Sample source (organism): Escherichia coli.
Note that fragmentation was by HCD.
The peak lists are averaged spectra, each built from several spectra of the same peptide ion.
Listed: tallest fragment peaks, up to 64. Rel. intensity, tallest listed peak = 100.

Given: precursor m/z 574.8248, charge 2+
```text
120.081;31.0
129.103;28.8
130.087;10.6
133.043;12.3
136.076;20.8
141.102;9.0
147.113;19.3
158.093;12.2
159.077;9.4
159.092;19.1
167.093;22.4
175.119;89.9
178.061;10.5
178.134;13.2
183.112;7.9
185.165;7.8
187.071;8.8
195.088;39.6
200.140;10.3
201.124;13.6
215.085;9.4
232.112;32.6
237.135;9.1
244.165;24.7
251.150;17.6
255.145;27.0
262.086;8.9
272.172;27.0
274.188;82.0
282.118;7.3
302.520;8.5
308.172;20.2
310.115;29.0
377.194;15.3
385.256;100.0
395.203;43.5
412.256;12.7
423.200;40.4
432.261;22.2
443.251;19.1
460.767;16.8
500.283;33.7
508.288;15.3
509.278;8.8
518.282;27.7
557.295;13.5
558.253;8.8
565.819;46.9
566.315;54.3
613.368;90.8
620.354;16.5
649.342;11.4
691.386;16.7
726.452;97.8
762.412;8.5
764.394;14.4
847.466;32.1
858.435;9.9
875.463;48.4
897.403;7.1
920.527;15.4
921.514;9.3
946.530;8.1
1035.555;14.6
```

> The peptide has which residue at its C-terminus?
That is arginine (R).

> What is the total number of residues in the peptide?
10 amino acid residues.

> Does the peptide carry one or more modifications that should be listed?
No, nothing to report.

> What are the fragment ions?
m/z 175.119: y1 +R
m/z 272.172: y2 +P
m/z 385.256: y3 +L
m/z 500.283: y4 +D
m/z 613.368: y5 +L
m/z 726.452: y6 +L
m/z 432.261: y7^2 +H
m/z 920.527: y8 +G
m/z 460.767: y8^2
m/z 1035.555: y9 +D
m/z 518.282: y9^2
m/z 423.200: b4
m/z 764.394: b7 +LLD
m/z 158.093: y1-NH3
m/z 255.145: y2-NH3
m/z 509.278: y9-H2O^2
m/z 201.124: a2
m/z 395.203: a4
m/z 565.819: precursor-H2O^2
m/z 566.315: precursor-NH3^2
m/z 167.093: internal GH-CO
m/z 195.088: internal GH
m/z 251.150: internal HL
m/z 308.172: internal GHL
m/z 310.115: internal DGH

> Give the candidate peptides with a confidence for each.
IDGHLLDLPR [firm, 99%]

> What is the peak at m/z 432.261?
m/z 432.261: y7^2, the last 7 residues (HLLDLPR), charge 2+.

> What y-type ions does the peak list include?
y1, y2, y3, y4, y5, y6, y7, y8 and y9.